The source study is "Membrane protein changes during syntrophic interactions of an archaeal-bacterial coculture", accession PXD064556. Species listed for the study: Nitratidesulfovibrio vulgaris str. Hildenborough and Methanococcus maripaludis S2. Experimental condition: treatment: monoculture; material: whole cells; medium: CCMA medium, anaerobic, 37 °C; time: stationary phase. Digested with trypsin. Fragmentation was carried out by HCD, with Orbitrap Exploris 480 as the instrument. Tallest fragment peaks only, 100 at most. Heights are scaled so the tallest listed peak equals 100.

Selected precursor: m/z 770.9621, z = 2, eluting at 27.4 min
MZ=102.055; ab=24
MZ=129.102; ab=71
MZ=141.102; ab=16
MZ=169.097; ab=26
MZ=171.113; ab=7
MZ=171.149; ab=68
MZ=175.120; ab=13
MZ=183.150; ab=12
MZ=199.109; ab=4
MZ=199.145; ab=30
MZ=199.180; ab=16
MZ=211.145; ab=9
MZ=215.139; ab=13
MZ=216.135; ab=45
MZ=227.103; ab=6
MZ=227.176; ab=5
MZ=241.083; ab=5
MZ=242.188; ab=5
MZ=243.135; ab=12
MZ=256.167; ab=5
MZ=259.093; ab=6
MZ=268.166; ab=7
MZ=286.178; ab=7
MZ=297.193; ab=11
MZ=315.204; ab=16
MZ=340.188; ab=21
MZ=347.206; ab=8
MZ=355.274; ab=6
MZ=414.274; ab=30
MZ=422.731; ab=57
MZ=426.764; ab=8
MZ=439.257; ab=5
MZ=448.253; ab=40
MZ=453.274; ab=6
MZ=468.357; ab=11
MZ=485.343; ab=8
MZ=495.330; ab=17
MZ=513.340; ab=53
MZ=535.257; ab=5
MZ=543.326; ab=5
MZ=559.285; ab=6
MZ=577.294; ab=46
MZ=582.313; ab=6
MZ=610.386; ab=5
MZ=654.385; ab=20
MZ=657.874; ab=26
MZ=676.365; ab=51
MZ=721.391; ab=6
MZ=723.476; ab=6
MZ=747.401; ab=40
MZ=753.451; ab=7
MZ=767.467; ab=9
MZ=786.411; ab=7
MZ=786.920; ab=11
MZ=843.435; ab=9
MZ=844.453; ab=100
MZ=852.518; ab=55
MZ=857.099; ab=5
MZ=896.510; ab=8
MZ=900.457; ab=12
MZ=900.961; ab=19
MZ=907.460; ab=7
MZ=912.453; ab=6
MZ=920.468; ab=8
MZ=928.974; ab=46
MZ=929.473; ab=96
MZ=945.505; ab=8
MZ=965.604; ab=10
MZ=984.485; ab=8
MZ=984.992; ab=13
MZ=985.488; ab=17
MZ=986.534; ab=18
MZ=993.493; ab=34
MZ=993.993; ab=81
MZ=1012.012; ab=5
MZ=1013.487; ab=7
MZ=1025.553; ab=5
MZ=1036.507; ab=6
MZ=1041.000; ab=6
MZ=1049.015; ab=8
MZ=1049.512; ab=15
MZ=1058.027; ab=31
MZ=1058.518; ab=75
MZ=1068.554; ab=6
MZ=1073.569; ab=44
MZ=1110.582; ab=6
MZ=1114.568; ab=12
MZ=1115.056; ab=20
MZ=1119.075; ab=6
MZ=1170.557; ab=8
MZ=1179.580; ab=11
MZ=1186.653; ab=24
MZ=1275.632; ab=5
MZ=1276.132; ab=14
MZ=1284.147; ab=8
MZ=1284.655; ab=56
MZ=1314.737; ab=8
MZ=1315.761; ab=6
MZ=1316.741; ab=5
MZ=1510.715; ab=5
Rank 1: IIKISGPVVVAEGMK
Confidence in the match: 90%
Modified residues: none; Molecular formula: C70H125N17O19S; Cleavages seen: 5 of 14; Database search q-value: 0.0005; Source protein: A-type ATP synthase subunit A (atpA, Q6LYE7); Stretches of unproven order: G6-V10, A11-K15
Marked peaks:
imm. E	102.055
y(1)-18	129.102
a(2)	199.180
b(2)	227.176
b(3)	355.274
b(4)	468.357
b(10)-17(2+)	495.330
y(5)	535.257
y(13)(2+)	657.874
y(10)	986.534
y(11)	1073.569
y(12)	1186.653
y(13)	1314.737
Probable second peptide in the scan: VVSKVPLEIEEGNNMRPELTPAVETTAR, 4+, precursor 770.66. Ions: y(1) 175.120, b(2) 199.145, b(3) 286.178, y(3) 347.206, b(4) 414.274, y(4) 448.253, b(5) 513.340, y(5) 577.294, y(6) 676.365, b(7) 723.476, y(7) 747.401, y(8) 844.453, b(8) 852.518, y(9) 945.505, b(9) 965.604